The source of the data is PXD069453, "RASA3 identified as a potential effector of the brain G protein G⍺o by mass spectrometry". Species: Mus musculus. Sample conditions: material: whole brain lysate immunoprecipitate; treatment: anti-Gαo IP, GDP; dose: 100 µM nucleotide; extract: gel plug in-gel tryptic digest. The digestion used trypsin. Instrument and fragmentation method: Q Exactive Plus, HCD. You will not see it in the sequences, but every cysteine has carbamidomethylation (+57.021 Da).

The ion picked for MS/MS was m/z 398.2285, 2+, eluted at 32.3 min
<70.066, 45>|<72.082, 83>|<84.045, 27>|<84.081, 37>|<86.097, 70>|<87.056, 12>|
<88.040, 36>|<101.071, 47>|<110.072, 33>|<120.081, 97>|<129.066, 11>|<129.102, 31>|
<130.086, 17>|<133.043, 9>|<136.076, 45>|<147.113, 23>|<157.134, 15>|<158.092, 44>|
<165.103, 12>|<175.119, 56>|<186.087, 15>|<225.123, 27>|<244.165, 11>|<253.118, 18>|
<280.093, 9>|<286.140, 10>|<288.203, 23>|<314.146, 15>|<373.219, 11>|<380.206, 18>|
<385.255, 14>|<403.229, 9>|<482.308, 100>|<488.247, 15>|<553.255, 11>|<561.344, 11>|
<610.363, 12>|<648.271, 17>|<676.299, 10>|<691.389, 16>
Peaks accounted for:
mz,ion
175.119,y1
288.203,y2
385.255,y3
482.308,y4
610.363,y5
186.087,b2
314.146,b3
87.056,a1
158.092,a2
70.066,immonium P
84.045,immonium Q-17
86.097,immonium L/I
101.071,immonium Q
Suggested sequence: NAQPPIR (0.99)
Mods: none | Error: +3.2 ppm | Bonds covered: 5 of 6 | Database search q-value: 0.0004 | From protein: Inactive phospholipase C-like protein 2 (Plcl2, Q8K394) | Position in protein: 923-929 | Taxon: Mus musculus | Residues the ladder does not order: N1-A2